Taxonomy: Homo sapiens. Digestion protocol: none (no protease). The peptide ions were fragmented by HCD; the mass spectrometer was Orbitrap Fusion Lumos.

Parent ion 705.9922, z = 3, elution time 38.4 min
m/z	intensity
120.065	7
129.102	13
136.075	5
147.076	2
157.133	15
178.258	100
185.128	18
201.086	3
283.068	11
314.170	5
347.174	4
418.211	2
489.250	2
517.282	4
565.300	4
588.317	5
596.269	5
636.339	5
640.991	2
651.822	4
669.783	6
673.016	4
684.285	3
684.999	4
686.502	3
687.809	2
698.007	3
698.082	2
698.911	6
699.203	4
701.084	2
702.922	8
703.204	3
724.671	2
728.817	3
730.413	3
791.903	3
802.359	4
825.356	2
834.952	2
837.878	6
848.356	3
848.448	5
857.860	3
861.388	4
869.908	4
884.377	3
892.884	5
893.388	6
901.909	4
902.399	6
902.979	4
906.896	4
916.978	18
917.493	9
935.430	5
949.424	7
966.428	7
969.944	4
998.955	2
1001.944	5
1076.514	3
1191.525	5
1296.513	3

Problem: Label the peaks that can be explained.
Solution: 120.065 is y1 +T | 565.300 is y5 | 636.339 is y6 +A | 802.359 is y14^2 | 837.878 is y15^2 +A | 901.909 is y16^2 +Q | 966.428 is y17^2 +E | 1001.944 is y18^2 +A | 185.128 is b2 +LA | 314.170 is b3 +E | 1191.525 is b10 | 596.269 is b10^2 | 949.424 is b17^2 | 998.955 is b18^2 +V | 730.413 is y8-CH4SO | 869.908 is y16-CH4SO^2 | 893.388 is y16-NH3^2 | 969.944 is y18-CH4SO^2 | 157.133 is a2 | 347.174 is int(AM[Oxidation]K) | 418.211 is int(AM[Oxidation]KA) | 136.075 is immonium Y

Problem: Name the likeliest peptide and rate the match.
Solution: LAEQAERYDDMASAM[Oxidation]KAVT, fairly confident; alternatively LAEQAERYDDM[Oxidation]ASAMKAVT, doubtful